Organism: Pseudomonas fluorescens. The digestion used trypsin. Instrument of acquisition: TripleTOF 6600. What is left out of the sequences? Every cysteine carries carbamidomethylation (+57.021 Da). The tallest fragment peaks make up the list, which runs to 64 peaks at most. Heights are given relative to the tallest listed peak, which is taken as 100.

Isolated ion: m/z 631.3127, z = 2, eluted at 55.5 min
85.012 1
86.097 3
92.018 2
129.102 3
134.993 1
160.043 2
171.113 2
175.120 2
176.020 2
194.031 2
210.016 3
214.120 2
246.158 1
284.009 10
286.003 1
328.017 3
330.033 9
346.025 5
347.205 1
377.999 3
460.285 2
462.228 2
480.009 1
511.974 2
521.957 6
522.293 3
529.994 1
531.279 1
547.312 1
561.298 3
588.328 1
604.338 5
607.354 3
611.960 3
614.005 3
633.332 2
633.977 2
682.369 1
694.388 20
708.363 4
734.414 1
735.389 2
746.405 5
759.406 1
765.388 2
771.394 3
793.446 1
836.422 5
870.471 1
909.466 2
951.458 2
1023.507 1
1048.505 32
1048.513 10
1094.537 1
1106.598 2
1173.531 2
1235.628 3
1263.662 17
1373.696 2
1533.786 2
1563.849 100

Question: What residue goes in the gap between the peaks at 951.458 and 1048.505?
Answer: It works out to 97.047, which fits proline (P) (residue mass 97.053).

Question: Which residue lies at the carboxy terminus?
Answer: Arginine, i.e. R.

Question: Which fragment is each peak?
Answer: 175.120 y1 +R, 462.228 y4 +TGE, 561.298 y5 +V, 708.363 y6 +F, 836.422 y7 +Q, 951.458 y8 +D, 1048.505 y9 +P, 214.120 b2 +VN

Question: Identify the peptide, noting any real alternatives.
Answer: VNPDQFVTGER (prob. 99%)

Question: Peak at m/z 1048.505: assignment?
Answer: The annotation at m/z 1048.505 is y9, which stands for the last 9 residues (PDQFVTGER), charge 1+.

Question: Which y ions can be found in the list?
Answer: y1, y4, y5, y6, y7, y8 and y9.

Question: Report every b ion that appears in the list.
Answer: b2.